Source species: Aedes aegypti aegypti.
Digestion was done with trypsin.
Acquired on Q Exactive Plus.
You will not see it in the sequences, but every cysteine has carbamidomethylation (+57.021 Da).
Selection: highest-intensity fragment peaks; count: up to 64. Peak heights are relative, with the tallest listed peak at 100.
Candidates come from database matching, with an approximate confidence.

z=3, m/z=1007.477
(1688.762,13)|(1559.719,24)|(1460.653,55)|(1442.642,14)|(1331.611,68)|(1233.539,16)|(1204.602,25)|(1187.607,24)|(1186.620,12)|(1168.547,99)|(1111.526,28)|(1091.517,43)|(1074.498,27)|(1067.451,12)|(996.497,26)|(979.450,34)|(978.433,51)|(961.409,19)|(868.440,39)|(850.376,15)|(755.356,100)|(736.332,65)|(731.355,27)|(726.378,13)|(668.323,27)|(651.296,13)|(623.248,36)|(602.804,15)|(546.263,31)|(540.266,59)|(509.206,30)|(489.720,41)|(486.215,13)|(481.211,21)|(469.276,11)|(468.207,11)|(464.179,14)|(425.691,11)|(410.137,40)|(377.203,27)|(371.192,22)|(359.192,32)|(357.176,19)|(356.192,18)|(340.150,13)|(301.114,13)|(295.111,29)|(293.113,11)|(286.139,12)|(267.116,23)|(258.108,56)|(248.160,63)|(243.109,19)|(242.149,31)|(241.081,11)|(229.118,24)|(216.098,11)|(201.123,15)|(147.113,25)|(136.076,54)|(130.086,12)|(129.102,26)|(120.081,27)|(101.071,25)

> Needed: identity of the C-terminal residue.
Residue: lysine (K).

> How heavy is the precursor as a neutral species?
M = (m/z − 1.00728) × 3 = 3019.409 Da.

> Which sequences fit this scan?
{"M(ox)FDVNINQLLQEVEYGDQLSQYETK": "99%"}

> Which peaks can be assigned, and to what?
755.356  y6
1168.547  y10
1331.611  y11
736.332  b6
248.160  y2
540.266  y4
258.108  internal QE
1460.653  y12
136.076  immonium Y
978.433  b8
1091.517  b9
410.137  b3
868.440  y7
623.248  b5
359.192  y3-H2O
242.149  internal QL
509.206  b4
295.111  b2
1111.526  y9
668.323  y5
377.203  y3
1074.498  b9-NH3
120.081  immonium F
129.102  y1-H2O
996.497  y8
101.071  immonium Q
147.113  y1
1204.602  b10
229.118  internal EV
1559.719  y13
267.116  a2
371.192  internal LQE
481.211  a4
243.109  internal NQ
961.409  b8-NH3
357.176  internal QEV
356.192  internal INQ
850.376  b7
201.123  internal LS
1442.642  y12-H2O
464.179  internal YGDQ
1688.762  y14
301.114  internal GDQ
651.296  y5-NH3
130.086  y1-NH3
293.113  internal EY
469.276  internal INQL
216.098  internal SQ

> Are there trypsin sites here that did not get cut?
It has none.